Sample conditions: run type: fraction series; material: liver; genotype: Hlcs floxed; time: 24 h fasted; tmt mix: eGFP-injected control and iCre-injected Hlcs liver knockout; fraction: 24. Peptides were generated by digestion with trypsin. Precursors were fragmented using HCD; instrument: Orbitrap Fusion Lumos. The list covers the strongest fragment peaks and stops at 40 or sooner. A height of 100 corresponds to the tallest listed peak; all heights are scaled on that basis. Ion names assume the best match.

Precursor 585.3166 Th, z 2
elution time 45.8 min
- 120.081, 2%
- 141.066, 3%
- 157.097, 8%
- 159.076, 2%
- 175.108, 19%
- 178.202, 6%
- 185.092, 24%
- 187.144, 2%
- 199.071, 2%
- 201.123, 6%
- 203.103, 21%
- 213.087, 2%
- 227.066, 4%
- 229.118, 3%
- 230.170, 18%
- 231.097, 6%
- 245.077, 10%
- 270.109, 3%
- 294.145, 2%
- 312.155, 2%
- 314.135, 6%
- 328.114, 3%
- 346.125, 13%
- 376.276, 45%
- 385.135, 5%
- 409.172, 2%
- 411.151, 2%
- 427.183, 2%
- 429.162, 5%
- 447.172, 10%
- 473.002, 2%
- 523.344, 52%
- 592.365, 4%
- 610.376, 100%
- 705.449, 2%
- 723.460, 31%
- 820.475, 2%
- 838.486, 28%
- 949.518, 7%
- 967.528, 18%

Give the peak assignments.
376.28	y1
523.34	y2
610.38	y3
723.46	y4
838.49	y5
231.10	b2
447.17	b4
592.37	y3-H2O
705.45	y4-H2O
820.48	y5-H2O
213.09	b2-H2O
314.14	b3-H2O
429.16	b4-H2O
203.10	a2
201.12	internal LS
229.12	internal DL
328.11	internal ETD-H2O
346.13	internal ETD
120.08	Imm-F
230.17	tag ion

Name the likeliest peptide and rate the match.
TETDLSFK[+229.1629]
Match confidence: near certain, 99%
Other candidates: none found

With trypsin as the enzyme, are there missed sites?
No missed sites.

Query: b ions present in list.
b2 and b4.